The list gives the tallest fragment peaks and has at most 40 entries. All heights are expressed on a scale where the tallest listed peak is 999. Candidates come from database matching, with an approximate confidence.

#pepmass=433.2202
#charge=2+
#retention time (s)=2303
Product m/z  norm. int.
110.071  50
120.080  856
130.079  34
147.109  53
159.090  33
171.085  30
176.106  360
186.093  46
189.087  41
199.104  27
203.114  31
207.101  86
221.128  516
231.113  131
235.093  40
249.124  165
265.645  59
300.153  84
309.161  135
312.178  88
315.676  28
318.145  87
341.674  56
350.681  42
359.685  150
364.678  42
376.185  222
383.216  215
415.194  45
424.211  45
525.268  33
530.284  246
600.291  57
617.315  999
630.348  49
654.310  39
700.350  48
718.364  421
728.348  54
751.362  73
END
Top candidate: FTSFAHR - 99%
Modified residues: none
Calculated mass: 864.4242 Da
Explained intensity: 76%
Bonds covered: 5 of 6
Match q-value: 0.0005
Measured neutral mass: 864.426 Da
Fragment assignments:
| m/z | ion |
|---|---|
| 312.178 | y2 |
| 383.216 | y3 |
| 530.284 | y4 |
| 265.645 | y4²⁺ |
| 617.315 | y5 |
| 309.161 | y5²⁺ |
| 718.364 | y6 |
| 359.685 | y6²⁺ |
| 249.124 | b2 |
| 600.291 | y5-NH3 |
| 300.153 | y5-H2O²⁺ |
| 700.350 | y6-H2O |
| 350.681 | y6-H2O²⁺ |
| 231.113 | b2-H2O |
| 318.145 | b3-H2O |
| 221.128 | a2 |
| 424.211 | precursor-H2O²⁺ |
| 189.087 | internal-TS |
| 110.071 | immonium H |
| 120.080 | immonium F |

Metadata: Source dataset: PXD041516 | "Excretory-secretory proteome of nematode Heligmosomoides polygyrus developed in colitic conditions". This one is from Heligmosomoides polygyrus bakeri. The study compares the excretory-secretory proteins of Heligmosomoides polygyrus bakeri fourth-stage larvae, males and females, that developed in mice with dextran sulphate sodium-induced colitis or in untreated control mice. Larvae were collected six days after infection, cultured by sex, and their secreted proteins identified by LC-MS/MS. Experimental condition: material: excretory-secretory products; time: L4 stage (6 days post infection). Peptides were generated by digestion with trypsin. The mass spectrometer was LTQ Orbitrap Elite.